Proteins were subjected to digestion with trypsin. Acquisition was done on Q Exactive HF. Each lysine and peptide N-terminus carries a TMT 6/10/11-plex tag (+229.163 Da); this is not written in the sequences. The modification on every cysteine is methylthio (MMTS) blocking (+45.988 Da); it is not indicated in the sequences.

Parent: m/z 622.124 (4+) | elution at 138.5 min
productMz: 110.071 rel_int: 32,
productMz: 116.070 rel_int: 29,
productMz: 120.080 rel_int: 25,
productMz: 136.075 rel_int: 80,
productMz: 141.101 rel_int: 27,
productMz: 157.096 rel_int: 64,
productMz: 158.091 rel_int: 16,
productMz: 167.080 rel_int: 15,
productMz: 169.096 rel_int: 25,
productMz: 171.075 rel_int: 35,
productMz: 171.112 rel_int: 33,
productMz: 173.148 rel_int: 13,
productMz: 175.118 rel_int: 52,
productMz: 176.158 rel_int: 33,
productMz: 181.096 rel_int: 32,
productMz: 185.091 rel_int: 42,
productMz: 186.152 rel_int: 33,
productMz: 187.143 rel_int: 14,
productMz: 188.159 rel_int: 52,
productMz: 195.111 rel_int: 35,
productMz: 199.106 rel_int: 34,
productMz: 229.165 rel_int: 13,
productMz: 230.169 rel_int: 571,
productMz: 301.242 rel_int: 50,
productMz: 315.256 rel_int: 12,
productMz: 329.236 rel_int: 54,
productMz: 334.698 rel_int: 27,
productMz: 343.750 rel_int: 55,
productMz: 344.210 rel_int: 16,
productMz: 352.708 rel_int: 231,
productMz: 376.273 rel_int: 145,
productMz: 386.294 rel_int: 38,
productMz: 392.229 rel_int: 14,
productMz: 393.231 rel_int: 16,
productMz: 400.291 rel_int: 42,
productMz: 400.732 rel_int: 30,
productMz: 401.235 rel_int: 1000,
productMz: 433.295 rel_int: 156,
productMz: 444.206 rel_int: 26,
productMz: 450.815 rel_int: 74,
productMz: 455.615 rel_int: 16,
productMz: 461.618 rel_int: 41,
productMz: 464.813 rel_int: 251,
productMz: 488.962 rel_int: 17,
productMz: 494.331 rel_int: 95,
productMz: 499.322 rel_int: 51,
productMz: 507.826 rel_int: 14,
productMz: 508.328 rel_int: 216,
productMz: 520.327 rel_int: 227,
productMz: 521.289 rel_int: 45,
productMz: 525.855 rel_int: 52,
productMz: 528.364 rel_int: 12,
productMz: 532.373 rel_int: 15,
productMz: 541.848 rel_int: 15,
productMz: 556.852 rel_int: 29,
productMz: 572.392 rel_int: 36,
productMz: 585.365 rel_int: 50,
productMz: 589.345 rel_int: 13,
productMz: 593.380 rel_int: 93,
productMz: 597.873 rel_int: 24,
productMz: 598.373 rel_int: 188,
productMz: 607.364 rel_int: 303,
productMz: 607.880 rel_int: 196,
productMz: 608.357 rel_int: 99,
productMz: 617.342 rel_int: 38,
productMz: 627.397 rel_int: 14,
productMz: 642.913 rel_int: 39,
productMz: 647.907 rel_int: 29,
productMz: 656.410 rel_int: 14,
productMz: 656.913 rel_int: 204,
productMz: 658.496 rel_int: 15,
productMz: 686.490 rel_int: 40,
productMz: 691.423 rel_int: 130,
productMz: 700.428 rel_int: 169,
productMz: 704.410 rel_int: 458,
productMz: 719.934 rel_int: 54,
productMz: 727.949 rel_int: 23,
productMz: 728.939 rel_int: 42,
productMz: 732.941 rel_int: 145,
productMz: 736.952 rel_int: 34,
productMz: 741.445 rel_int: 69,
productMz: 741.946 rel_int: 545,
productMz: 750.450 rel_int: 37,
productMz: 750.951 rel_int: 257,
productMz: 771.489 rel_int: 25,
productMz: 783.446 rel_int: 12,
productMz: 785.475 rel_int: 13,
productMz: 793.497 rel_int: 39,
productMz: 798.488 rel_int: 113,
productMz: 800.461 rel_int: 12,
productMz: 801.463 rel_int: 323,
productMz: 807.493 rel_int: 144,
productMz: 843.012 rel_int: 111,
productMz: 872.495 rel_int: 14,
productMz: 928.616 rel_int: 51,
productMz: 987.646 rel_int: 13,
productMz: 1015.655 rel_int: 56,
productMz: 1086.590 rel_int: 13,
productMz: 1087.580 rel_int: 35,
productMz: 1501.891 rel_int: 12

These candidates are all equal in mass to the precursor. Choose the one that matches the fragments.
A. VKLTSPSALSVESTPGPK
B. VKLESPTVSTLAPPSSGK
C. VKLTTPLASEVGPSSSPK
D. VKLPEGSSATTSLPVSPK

Option B. b and y ions matched: 10 for A, 22 for B, 6 for C and 7 for D.

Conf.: 0.99
Annotation: 401.235 (y6(2+)), 230.169 (cleaved tag), 741.946 (b10-18(2+)), 704.410 (y5), 801.463 (y6), 750.951 (b10(2+)), 464.813 (b4(2+)), 352.708 (y5(2+)), 520.327 (y3), 508.328 (b5(2+)), 656.913 (b8(2+)), 598.373 (b7-18(2+)), 700.428 (b9(2+)), 433.295 (y2), 376.273 (y1), 807.493 (b11(2+)), 691.423 (b9-18(2+)), 798.488 (b11-18(2+)), 843.012 (b12(2+)), 157.096 (int SP-28), 1015.655 (b5), 343.750 (b2(2+)), 329.236 (b1), 499.322 (b5-18(2+)), 928.616 (b4), 301.242 (a1), 400.291 (b3(2+)), 185.091 (int SP), 686.490 (b2), 195.111 (int PP), 199.106 (int PT), 171.112 (int PT-28), 181.096 (int PT-18), 647.907 (b8-18(2+)), 556.852 (b6(2+)), 141.101 (int AP-28), 169.096 (int AP), 658.496 (a2), 167.080 (int SP-18), 872.495 (y7), 392.229 (y6-18(2+)), 589.345 (y4-18), 783.446 (y6-18)